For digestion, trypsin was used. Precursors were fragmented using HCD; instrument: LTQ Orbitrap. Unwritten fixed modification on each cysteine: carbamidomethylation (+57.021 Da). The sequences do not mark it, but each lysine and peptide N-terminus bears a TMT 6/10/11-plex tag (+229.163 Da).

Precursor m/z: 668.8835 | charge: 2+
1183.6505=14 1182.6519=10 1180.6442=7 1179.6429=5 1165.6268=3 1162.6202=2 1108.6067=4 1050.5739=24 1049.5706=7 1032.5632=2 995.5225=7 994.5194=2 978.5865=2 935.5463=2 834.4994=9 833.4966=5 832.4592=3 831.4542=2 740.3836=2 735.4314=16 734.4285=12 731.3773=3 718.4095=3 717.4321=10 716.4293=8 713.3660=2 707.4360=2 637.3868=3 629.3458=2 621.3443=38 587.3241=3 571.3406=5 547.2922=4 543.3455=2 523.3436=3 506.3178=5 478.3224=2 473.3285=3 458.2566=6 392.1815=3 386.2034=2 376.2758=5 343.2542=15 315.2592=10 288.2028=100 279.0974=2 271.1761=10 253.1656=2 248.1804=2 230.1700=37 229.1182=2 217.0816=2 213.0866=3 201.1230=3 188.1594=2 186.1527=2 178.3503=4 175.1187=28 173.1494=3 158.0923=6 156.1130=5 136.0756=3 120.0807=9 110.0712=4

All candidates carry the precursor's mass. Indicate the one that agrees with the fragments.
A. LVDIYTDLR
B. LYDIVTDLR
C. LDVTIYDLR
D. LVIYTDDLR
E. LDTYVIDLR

Choice B, LYDIVTDLR. The b and y ion matches total 6 for A, 11 for B, 5 for C, 5 for D and 5 for E.

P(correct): 0.99
Peaks accounted for: 175.12 y1 | 288.20 y2 | 716.43 y6 | 831.45 y7 | 994.52 y8 | 343.25 b1 | 506.32 b2 | 621.34 b3 | 734.43 b4 | 833.50 b5 | 1049.57 b7 | 158.09 y1-NH3 | 271.18 y2-NH3 | 386.20 y3-NH3 | 315.26 a1 | 478.32 a2 | 201.12 internal-VT | 217.08 internal-TD | 229.12 internal-DI | 279.10 internal-YD | 392.18 internal-YDI | 136.08 imm Y | 230.17 whole tag